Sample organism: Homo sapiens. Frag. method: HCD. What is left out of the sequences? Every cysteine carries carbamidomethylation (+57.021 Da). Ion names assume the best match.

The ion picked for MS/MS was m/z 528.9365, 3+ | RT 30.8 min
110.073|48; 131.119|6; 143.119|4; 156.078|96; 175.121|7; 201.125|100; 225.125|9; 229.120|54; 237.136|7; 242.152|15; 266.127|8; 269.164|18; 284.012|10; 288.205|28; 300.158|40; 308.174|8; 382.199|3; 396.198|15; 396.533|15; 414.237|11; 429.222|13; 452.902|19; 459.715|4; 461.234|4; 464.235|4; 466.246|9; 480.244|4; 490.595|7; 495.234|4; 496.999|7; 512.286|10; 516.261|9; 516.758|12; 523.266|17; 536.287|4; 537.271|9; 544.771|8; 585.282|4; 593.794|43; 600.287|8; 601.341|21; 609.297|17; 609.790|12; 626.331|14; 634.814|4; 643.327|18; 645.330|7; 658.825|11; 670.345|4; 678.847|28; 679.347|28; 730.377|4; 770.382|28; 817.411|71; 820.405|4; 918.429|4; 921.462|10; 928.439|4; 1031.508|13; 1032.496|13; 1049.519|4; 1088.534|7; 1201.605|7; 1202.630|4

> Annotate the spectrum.
| m/z | ion |
|---|---|
| 156.08 | y1 +H |
| 269.16 | y2 +I |
| 512.29 | y5 +SGV |
| 626.33 | y6 +N |
| 382.20 | y7^2 +H |
| 820.41 | y8 +G |
| 921.46 | y9 +T |
| 461.23 | y9^2 |
| 1049.52 | y10 +Q |
| 593.79 | y11^2 +H |
| 643.33 | y12^2 +V |
| 429.22 | y12^3 |
| 678.85 | y13^2 +A |
| 452.90 | y13^3 |
| 490.60 | y14^3 +L |
| 229.12 | b2 +DL |
| 300.16 | b3 +A |
| 536.29 | b5 +VH |
| 480.24 | b9^2 |
| 609.30 | b12^2 +NSG |
| 658.83 | b13^2 +V |
| 1031.51 | y10-18 |
| 1032.50 | y10-17 |
| 516.26 | y10-18^2 |
| 585.28 | y11-17^2 |
| 634.81 | y12-17^2 |
| 600.29 | b12-18^2 |
| 201.13 | a2 |
| 523.27 | precursor-17^3 |
| 237.14 | VH internal |
| 266.13 | HQ internal |
| 308.17 | AVH internal |
| 466.25 | VHQT internal |
| 110.07 | imm(H) |
| 679.35 | y13^2 iso1 |

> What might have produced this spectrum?
- DLAVHQTGHNSGVIH (prob. 99%)